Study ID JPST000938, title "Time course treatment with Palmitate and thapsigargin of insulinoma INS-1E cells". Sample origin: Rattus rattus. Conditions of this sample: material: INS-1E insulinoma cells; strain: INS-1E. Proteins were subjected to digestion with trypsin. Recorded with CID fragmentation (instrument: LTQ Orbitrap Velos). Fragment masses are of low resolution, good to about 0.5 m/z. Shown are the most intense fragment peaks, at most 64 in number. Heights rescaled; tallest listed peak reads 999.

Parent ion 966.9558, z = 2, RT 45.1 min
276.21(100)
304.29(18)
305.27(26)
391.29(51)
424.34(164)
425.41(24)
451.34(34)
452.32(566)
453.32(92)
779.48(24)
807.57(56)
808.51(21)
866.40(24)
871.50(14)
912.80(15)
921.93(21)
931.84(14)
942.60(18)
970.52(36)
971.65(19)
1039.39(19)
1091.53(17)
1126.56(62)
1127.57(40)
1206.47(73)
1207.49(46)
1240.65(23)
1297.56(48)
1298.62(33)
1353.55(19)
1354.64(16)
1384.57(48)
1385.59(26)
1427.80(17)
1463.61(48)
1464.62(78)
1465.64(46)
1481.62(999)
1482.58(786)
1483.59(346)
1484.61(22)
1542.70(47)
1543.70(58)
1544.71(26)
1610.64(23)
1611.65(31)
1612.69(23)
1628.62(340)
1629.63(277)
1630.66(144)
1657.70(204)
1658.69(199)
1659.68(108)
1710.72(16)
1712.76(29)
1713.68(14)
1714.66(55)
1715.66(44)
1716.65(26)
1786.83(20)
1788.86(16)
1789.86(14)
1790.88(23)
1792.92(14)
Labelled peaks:
276.21: y2
391.29: y3
866.40: y7
1240.65: y10
1384.57: y12
1481.62: y13
452.32: b1
807.57: b5
970.52: b6
1427.80: b10
1542.70: b11
1657.70: b12
1463.61: y13-H2O
1464.62: y13-NH3
424.34: a1
453.32: b1 M+1
808.51: b5 M+1
971.65: b6 M+1
1385.59: y12 M+1
1465.64: y13-NH3 M+1
1482.58: y13 M+1
1658.69: b12 M+1
Top candidate: [+304.2054]-FPSGNYPSC[+57.0215]LDDTR (prob. 99%)
Modified residues: an iTRAQ 8-plex tag on the N-terminus and carbamidomethylation on C9; Elemental formula: C76[13C]7H125N22[15N]O28S; Theoretical neutral mass: 1931.8990 Da; Mass error: -1.0 ppm; Share of listed intensity explained: 62%; Backbone bonds with an ion: 9 of 13; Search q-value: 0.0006; Observed mass: 1931.897 Da; Residues the ladder does not order: S3-G4, S8-L10, T13-R14